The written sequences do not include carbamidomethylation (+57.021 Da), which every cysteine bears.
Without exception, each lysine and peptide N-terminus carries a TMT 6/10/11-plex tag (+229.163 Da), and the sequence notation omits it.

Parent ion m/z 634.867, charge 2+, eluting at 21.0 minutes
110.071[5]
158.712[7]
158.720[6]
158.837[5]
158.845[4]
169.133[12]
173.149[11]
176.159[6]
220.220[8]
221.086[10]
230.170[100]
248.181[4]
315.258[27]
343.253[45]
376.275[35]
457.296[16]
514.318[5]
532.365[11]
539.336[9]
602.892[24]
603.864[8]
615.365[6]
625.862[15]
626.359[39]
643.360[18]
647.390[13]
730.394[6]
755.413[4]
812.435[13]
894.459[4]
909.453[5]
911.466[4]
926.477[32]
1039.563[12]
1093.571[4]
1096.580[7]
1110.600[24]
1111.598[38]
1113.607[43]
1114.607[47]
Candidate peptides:
  INGESYK | 99%
Modifications: only the fixed ones | Molecular formula: C51[13C]8H95N11[15N]2O17 | Bonds covered: 6 of 6 | Species: Oceanidesulfovibrio marinus | Precursor neutral mass: 1267.719 Da | Peptide ends: one end was not made by the enzyme
Fragment annotation:
- 376.275: y1+
- 539.336: y2+
- 755.413: y4+
- 812.435: y5+
- 926.477: y6+
- 343.253: b1+
- 457.296: b2+
- 514.318: b3+
- 643.360: b4+
- 730.394: b5+
- 909.453: y6-NH3+
- 315.258: a1+
- 615.365: a4+
- 625.862: p-H2O++
- 230.170: tag ion

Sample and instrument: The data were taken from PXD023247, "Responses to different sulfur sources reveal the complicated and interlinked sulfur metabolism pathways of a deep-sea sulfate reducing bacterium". Sample origin: Oceanidesulfovibrio marinus. Sample details: run type: fraction series; strain: CS1; material: cells. The protease used was trypsin. Instrument and fragmentation method: Q Exactive Plus, HCD.